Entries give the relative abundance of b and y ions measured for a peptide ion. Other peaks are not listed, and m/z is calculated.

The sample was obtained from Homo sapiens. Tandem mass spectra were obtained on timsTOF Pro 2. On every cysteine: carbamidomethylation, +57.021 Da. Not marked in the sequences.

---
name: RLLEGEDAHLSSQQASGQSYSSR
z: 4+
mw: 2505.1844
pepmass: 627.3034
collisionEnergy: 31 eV
mzs: [349.18,383.28,407.21,436.20,511.26,512.25,512.32,567.80,569.34,599.28,611.31,654.83,698.38,718.86,727.34,782.89,784.36,813.41,818.41,861.92,871.39,884.45,942.43,954.46,1021.51,1070.49,1134.59,1308.65]
intensities: [31,19,13,11,26,25,21,19,20,76,92,61,10,100,37,45,57,34,26,34,39,47,36,33,13,23,20,24]
ann: ["y3","b3","b7(2+)","y8(2+)","b9(2+)","y4","b4","b10(2+)","b5","y5","b11(2+)","b12(2+)","b6","b13(2+)","y6","b14(2+)","y7","b7","b15(2+)","b16(2+)","y8","b8","y9","b18(2+)","b9","y10","b10","b12"]

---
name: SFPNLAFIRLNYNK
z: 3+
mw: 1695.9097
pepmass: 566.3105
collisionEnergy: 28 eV
mzs: [569.82,683.39,731.91,807.45,920.53,1067.60,1138.64,1365.76]
intensities: [100,36,73,41,28,45,21,26]
ann: ["y9(2+)","y11(2+)","y12(2+)","y6","y7","y8","y9","y11"]

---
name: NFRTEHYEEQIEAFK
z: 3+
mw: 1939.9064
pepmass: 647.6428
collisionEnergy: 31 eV
mzs: [262.12,294.18,365.22,393.19,474.72,494.26,519.27,539.24,578.78,603.76,607.34,647.31,648.31,667.79,711.83,724.33,735.40,762.35,785.37,788.85,824.37,864.45,897.91,913.94,948.43,993.49,1077.47,1156.55,1206.52,1293.61,1334.58]
intensities: [78,9,72,65,87,66,51,59,100,42,45,44,88,82,49,38,59,70,95,63,75,52,8,19,55,51,8,22,32,38,33]
ann: ["b2","y2","y3","b6(2+)","b7(2+)","y4","b4","b8(2+)","y9(2+)","b9(2+)","y5","y10(2+)","b5","b10(2+)","y11(2+)","b11(2+)","y6","y12(2+)","b6","b12(2+)","b13(2+)","y7","b14(2+)","y14(2+)","b7","y8","b8","y9","b9","y10","b10"]

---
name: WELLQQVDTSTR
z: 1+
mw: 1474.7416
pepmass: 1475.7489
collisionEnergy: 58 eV
mzs: [316.13,363.20,464.25,579.27,897.48,1113.56,1160.63]
intensities: [98,89,100,100,40,71,73]
ann: ["b2","y3","y4","y5","b7","b9","y10"]

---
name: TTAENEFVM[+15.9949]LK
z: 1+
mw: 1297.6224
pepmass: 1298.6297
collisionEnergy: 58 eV
mzs: [403.18,407.23,506.30,517.23,646.27,653.37,782.41,793.34,892.40,896.45,1025.50,1039.44,1096.53,1152.52]
intensities: [57,100,43,32,29,66,62,29,87,24,77,45,61,86]
ann: ["b4","y3","y4","b5","b6","y5","y6","b7","b8","y7","y8","b9","y9","b10"]

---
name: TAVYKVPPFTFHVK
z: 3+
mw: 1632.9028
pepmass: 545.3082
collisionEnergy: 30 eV
mzs: [272.16,380.22,383.24,435.22,438.24,486.77,530.31,563.32,600.35,626.34,631.36,662.39,681.88,731.42,759.44,766.93,778.42,875.48,972.53,1071.60,1199.69]
intensities: [94,66,36,56,10,63,71,45,36,39,50,35,44,61,45,40,43,56,100,45,35]
ann: ["b3","b7(2+)","y3","b4","y7(2+)","y8(2+)","y4","b5","y10(2+)","b11(2+)","y5","b6","y11(2+)","y12(2+)","b7","y13(2+)","y6","y7","y8","y9","y10"]

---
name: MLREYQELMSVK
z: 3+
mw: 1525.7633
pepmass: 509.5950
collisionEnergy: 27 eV
mzs: [333.21,401.23,411.20,464.25,475.72,530.28,577.34,641.30,641.83,693.34,698.37,706.38,821.40,834.44,950.44,997.50,1063.52]
intensities: [27,14,23,100,27,56,55,17,72,28,27,58,39,24,22,17,13]
ann: ["y3","b3","b6(2+)","y4","b7(2+)","b4","y5","b10(2+)","y10(2+)","b5","y11(2+)","y6","b6","y7","b7","y8","b8"]

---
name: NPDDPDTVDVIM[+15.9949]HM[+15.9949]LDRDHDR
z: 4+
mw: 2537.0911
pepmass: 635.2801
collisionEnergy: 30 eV
mzs: [349.67,427.20,442.16,537.24,605.77,654.24,679.29,698.33,735.83,755.28,785.37,813.36,842.88,969.38,1000.45,1048.98,1068.45,1181.53]
intensities: [52,25,20,33,10,18,39,24,100,15,23,17,35,24,19,5,19,9]
ann: ["y5(2+)","y3","b4","y8(2+)","y9(2+)","b6","y10(2+)","y5","y11(2+)","b7","y12(2+)","y6","y13(2+)","b9","y16(2+)","y17(2+)","b10","b11"]

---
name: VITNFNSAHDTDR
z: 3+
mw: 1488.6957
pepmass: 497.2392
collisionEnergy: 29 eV
mzs: [391.19,401.18,458.20,506.22,531.73,588.76,639.28,643.28,658.30,695.82,714.32,801.35,915.39,1062.46]
intensities: [31,66,59,27,53,81,100,44,30,44,47,42,23,25]
ann: ["y3","y7(2+)","y8(2+)","y4","y9(2+)","y10(2+)","y11(2+)","y5","b12(2+)","y12(2+)","y6","y7","y8","y9"]

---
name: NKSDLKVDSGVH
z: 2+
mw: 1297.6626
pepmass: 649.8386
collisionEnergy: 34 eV
mzs: [399.20,445.20,558.29,613.29,741.39,854.47,900.48,969.50,987.51,1044.53,1056.53]
intensities: [100,29,24,32,27,32,28,71,20,29,22]
ann: ["y4","b4","b5","y6","y7","y8","b8","y9","b9","b10","y10"]

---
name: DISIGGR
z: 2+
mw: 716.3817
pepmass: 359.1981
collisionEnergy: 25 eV
mzs: [289.16,316.15,402.25,486.26,489.28,602.36]
intensities: [16,5,23,15,100,15]
ann: ["y3","b3","y4","b5","y5","y6"]

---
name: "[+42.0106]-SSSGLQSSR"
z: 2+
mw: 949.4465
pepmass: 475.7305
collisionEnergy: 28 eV
mzs: [361.14,477.24,590.33,647.35,734.38,821.41]
intensities: [19,18,29,100,69,92]
ann: ["b4","y4","y5","y6","y7","y8"]